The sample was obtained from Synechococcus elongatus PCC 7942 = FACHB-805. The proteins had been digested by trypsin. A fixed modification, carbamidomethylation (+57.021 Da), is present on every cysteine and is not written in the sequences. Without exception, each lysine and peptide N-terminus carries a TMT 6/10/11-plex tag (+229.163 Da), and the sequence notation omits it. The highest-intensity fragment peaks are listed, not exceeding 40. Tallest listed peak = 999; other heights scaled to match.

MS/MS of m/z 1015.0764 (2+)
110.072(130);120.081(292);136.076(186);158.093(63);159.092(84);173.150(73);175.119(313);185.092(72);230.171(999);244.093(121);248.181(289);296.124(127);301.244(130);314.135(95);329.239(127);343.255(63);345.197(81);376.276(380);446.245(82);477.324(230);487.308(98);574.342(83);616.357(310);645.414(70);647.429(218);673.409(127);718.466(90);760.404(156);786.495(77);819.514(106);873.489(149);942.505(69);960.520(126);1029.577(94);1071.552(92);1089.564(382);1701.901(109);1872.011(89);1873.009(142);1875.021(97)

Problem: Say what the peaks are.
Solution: y1 175.119 | y5 616.357 | b1 329.239 | b3 487.308 | b4 574.342 | b5 673.409 | b6 786.495 | b8 1029.577 | y1-NH3 158.093 | a1 301.244 | a5 645.414 | internal GDA 244.093 | Imm-W 159.092 | cleaved tag 230.171

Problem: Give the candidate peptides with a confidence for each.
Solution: {"VGTSVINEVLGDAIAWR": 0.90}